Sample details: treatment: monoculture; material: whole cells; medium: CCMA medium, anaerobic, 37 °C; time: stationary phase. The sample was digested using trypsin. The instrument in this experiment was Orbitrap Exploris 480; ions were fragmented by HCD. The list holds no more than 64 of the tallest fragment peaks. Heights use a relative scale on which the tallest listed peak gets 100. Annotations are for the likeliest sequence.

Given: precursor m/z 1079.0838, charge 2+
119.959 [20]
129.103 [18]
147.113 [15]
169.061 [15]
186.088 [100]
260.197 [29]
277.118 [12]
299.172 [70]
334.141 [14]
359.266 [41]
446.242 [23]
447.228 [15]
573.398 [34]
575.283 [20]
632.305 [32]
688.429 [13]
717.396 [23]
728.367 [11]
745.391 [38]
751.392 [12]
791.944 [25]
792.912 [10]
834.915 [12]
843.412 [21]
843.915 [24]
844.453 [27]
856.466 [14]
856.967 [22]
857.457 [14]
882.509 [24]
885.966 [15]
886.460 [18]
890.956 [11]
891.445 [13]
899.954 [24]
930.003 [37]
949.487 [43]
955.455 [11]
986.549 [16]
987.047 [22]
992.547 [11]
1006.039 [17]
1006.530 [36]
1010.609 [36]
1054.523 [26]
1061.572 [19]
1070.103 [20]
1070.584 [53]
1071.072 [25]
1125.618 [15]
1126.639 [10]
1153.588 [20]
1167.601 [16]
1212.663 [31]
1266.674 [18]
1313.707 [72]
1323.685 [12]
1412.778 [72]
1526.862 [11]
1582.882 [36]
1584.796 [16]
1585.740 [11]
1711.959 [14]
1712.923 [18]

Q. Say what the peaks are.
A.
147.11,y1
260.20,y2
359.27,y3
573.40,y5
688.43,y6
882.51,y8
1010.61,y9
1125.62,y10
1212.66,y11
1313.71,y12
1412.78,y13
1582.88,y15
791.94,y15²⁺
856.47,y16²⁺
930.00,y17²⁺
986.55,y18²⁺
186.09,b2
299.17,b3
446.24,b4
575.28,b5
632.31,b6
745.39,b7
844.45,b8
843.41,b16²⁺
899.95,b17²⁺
949.49,b18²⁺
1006.04,b19²⁺
129.10,y1-H2O
169.06,b2-NH3
728.37,b7-NH3
890.96,b17-H2O²⁺
891.45,b17-NH3²⁺
717.40,a7
277.12,int. FE
334.14,int. FEG
447.23,int. IFEG
843.92,b16²⁺ 13C
856.97,y16²⁺ 13C
987.05,y18²⁺ 13C

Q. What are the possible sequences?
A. {"GQIFEGIVTSDKGHDTIVIK": 0.99}